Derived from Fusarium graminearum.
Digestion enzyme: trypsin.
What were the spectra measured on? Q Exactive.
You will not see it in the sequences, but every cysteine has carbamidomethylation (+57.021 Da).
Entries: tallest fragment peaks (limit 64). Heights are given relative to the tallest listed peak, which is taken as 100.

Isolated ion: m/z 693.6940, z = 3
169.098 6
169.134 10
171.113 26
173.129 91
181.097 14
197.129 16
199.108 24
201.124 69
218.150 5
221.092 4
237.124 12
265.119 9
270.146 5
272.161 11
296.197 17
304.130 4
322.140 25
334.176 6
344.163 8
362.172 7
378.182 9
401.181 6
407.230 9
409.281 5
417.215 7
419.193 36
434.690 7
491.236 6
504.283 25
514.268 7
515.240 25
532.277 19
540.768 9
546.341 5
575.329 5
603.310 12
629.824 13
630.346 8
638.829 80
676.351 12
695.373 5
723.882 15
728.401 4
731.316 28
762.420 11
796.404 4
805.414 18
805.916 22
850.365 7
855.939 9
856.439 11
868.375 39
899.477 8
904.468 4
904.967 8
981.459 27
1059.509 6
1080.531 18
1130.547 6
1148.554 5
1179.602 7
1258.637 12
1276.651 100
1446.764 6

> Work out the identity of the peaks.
{"y2": 218.150, "y3": 378.182, "y4": 515.240, "y6": 731.316, "y7": 868.375, "y7^2+": 434.690, "y8": 981.459, "y8^2+": 491.236, "y9": 1080.531, "y9^2+": 540.768, "y10": 1179.602, "y11": 1276.651, "y11^2+": 638.829, "y12^2+": 695.373, "y13": 1446.764, "y13^2+": 723.882, "y14^2+": 805.414, "y15^2+": 855.939, "y16^2+": 904.468, "y16^3+": 603.310, "b2": 201.124, "b3": 272.161, "y7-18": 850.365, "y11-18": 1258.637, "y11-18^2+": 629.824, "y14-18^2+": 796.404, "a2": 173.129, "internal AP": 169.098, "internal PV-28": 169.134, "internal GI": 171.113, "internal PT-18": 181.097, "internal PV": 197.129, "internal PT": 199.108, "internal YG": 221.092, "internal TY-28": 237.124, "internal TY": 265.119, "internal APT": 270.146, "internal PVV": 296.197, "internal TYG-18": 304.130, "internal TYG": 322.140, "internal YGI": 334.176, "internal PTY-18": 344.163, "internal PTY": 362.172, "internal IPVV": 409.281, "internal PTYG": 419.193, "internal PTYGI": 532.277, "internal PVVLH": 546.341, "y14^2+ isotope": 805.916, "y15^2+ isotope": 856.439, "y16^2+ isotope": 904.967}

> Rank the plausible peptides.
SLAPTYGIPVVLHTDHCAK, probability 99%